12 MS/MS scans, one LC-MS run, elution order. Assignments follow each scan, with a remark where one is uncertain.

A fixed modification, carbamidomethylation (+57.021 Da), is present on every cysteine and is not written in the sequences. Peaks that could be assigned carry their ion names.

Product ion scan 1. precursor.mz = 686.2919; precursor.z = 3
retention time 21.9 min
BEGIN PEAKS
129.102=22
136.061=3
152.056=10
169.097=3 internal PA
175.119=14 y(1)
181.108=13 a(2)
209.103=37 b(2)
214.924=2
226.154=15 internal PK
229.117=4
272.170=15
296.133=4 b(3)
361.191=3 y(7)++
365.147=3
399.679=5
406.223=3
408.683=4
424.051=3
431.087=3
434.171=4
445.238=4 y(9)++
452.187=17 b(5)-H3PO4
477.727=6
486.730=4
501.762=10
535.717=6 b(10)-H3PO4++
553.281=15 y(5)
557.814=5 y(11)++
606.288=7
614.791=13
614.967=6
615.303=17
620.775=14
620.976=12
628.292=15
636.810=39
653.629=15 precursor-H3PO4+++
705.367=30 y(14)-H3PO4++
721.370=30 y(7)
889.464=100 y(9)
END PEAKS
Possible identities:
#1 HASSS[Phospho]PES[Phospho]PKPAPAPGSHR (prob. 0.70)
#2 HASS[Phospho]SPES[Phospho]PKPAPAPGSHR (prob. 0.15)
#3 none of these (prob. 0.15)

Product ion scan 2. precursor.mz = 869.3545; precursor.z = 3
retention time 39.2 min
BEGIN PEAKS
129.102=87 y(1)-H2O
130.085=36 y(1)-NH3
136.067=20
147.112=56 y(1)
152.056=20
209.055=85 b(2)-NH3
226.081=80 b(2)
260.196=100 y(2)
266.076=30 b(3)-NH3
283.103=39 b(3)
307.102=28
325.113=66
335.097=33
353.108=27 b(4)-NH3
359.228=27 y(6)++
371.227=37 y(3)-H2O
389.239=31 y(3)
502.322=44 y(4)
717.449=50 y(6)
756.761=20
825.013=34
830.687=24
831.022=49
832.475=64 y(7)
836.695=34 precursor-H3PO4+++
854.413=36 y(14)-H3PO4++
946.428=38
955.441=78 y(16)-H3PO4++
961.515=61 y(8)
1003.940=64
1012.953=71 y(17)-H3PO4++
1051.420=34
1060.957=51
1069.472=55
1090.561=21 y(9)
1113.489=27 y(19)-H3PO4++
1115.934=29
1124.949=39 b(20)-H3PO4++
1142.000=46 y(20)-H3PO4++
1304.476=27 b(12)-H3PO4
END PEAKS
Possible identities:
#1 [Gln->pyro-Glu]-QNGSNDSDRYS[Phospho]DNEEDSKIELK (prob. 0.90)
#2 [Gln->pyro-Glu]-QNGSNDS[Phospho]DRYSDNEEDSKIELK (prob. 0.10)

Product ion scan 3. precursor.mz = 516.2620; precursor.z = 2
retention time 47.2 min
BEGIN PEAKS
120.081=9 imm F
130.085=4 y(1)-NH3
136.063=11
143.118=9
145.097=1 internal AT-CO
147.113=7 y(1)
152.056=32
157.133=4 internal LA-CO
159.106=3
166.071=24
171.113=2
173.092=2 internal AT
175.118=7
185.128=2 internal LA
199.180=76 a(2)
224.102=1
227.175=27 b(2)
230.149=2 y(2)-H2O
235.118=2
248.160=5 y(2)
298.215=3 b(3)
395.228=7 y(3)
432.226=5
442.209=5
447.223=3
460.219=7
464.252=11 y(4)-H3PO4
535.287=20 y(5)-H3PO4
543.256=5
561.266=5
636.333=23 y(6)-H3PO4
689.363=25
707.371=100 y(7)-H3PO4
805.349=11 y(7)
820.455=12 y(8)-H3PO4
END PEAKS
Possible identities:
#1 LLATAS[Phospho]FTK (prob. 0.98)

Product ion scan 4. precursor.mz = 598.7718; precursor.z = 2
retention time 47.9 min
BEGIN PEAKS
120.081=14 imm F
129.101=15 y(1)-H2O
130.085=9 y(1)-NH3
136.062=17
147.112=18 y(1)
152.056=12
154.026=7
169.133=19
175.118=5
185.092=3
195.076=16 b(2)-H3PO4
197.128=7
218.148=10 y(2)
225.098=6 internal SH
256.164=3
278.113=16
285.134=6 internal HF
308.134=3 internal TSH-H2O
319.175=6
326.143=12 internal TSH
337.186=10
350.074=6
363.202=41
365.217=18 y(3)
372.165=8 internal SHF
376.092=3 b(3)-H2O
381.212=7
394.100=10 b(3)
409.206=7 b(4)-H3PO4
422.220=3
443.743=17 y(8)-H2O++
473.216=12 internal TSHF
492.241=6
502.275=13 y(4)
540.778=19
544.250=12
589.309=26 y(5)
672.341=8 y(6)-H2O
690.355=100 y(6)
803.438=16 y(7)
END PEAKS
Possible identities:
#1 [Gln->pyro-Glu]-QT[Phospho]TITSHFAK (prob. 0.75)
#2 [Gln->pyro-Glu]-QTT[Phospho]ITSHFAK (prob. 0.20)

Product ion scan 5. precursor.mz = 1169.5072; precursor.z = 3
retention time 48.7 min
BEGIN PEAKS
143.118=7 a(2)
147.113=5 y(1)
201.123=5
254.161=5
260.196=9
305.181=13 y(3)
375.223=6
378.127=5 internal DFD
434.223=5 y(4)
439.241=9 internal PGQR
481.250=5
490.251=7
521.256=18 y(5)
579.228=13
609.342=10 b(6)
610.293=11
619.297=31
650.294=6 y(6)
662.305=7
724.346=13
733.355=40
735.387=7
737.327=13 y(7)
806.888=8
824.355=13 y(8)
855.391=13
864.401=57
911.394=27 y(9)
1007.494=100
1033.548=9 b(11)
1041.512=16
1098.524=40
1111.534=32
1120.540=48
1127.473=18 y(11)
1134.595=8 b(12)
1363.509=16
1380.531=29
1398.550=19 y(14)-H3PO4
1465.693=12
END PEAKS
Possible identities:
#1 VAPGQRPAQGATGTDLDFDLS[Phospho]SDSESSSESEGTK (prob. 0.45)
#2 VAPGQRPAQGATGTDLDFDLSS[Phospho]DSESSSESEGTK (prob. 0.35)
#3 none of these (prob. 0.20)

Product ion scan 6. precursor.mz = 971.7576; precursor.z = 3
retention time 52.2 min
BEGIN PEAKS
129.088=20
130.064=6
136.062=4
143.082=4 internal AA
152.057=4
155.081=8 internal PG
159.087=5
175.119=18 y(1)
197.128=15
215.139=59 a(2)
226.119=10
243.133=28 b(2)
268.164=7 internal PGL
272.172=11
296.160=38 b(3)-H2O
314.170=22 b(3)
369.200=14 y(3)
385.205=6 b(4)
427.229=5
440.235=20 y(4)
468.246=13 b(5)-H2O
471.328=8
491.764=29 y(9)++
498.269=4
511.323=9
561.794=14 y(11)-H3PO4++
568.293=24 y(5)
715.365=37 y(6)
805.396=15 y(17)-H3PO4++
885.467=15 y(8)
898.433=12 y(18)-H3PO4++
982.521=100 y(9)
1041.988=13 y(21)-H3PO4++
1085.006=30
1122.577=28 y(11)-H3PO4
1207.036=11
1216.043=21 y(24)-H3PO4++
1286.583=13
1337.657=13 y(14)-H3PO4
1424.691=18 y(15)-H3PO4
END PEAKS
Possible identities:
#1 EIAATCSGTEWGQSSGAAS[Phospho]PGLFQAGHR (prob. 0.99)

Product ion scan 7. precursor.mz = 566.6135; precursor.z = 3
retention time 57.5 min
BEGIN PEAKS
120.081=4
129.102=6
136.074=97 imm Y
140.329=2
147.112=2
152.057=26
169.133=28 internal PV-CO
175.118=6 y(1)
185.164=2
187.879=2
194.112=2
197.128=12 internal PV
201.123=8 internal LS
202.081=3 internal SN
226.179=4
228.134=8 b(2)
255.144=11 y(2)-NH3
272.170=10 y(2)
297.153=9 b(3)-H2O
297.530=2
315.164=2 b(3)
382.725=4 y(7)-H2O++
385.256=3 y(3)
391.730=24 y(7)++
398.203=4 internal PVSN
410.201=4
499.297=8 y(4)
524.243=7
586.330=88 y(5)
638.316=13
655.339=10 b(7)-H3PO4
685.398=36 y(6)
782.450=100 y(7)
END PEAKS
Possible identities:
#1 NLSGST[Phospho]LYPVSNIPR (prob. 0.50)
#2 NLSGS[Phospho]TLYPVSNIPR (prob. 0.35)
#3 NLS[Phospho]GSTLYPVSNIPR (prob. 0.10)

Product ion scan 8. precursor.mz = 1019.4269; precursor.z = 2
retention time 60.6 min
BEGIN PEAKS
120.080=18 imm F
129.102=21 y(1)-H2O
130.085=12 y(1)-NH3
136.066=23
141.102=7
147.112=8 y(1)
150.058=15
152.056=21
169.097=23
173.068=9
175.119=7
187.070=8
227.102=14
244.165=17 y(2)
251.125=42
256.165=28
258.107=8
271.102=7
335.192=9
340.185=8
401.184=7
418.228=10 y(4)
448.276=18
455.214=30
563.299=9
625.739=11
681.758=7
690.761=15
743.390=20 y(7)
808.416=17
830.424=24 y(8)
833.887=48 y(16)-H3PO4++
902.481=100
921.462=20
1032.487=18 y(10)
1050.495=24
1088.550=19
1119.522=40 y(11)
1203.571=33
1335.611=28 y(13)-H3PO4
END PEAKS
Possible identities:
#1 WSPAYS[Phospho]FSSDSPLDSSPK (prob. 0.90)

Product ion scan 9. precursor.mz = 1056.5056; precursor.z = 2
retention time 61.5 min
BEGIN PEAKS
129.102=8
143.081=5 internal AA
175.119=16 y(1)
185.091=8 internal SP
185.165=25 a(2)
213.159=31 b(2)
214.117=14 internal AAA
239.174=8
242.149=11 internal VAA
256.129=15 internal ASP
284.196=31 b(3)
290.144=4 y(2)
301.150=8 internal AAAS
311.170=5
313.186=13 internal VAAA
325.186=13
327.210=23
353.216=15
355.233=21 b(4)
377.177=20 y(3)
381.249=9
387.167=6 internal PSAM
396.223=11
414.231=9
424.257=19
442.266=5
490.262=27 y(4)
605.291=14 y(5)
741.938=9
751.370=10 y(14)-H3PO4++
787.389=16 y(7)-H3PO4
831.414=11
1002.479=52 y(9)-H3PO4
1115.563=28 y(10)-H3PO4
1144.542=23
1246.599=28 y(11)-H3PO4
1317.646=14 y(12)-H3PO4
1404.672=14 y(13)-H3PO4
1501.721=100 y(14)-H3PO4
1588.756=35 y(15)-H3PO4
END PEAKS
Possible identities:
#1 LVAAASPSAMLSQS[Phospho]LDLSDR (prob. 0.90)
#2 LVAAASPSAMLS[Phospho]QSLDLSDR (prob. 0.05)

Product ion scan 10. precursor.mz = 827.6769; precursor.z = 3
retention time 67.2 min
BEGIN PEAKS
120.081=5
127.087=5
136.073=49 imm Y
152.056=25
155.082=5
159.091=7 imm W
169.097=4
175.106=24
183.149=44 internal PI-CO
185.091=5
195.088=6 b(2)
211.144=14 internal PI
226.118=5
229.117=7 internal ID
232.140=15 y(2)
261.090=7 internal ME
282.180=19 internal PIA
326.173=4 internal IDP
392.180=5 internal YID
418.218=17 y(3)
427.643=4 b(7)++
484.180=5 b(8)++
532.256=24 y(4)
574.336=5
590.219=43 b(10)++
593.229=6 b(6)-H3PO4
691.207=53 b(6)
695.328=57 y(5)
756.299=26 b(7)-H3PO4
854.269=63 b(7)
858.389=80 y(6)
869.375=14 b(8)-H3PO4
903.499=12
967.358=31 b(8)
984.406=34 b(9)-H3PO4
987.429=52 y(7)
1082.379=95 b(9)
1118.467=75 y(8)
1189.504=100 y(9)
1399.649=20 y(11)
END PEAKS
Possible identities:
#1 HGS[Phospho]EEAYIDPIAMEYYNWGR (prob. 0.99)

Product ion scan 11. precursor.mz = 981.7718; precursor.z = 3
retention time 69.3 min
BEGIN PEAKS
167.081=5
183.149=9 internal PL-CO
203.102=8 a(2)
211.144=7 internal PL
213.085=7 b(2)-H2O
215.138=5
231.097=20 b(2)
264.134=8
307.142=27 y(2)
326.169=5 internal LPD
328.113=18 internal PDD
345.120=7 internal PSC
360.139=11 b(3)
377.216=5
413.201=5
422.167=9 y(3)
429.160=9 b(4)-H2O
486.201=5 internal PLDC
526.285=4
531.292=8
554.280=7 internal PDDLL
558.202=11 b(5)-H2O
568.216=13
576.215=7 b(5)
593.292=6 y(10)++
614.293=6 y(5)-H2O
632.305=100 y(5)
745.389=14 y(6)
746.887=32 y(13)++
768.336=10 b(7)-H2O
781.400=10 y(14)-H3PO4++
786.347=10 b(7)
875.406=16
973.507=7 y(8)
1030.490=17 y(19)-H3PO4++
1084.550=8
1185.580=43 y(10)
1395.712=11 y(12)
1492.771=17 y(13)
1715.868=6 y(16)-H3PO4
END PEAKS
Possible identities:
#1 TEESEPLPSCPGS[Phospho]PPLPDDLLPLDCK (prob. 0.95)
#2 TEESEPLPS[Phospho]CPGSPPLPDDLLPLDCK (prob. 0.05)

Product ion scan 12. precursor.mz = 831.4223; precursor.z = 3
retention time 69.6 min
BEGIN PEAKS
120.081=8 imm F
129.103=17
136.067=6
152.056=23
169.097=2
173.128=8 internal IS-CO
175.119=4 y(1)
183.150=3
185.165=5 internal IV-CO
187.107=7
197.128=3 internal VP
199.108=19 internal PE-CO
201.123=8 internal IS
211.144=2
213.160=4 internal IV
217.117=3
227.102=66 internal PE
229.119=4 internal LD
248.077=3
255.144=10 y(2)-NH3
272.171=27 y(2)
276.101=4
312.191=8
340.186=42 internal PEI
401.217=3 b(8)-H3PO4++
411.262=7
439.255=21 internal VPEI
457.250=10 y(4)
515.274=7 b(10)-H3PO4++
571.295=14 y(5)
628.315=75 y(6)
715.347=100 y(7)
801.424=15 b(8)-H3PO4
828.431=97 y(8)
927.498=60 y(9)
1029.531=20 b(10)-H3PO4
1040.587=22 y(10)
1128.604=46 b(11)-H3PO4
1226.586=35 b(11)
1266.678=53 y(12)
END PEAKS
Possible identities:
#1 KTAS[Phospho]FGNILDVPEIVISGNGQPR (prob. 0.65)
#2 KT[Phospho]ASFGNILDVPEIVISGNGQPR (prob. 0.35)

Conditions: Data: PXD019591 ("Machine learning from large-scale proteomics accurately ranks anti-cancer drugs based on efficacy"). Sample origin: Homo sapiens. Recorded for this sample: material: cancer cell line. Protein digestion was performed with trypsin. Acquired on Q Exactive Plus.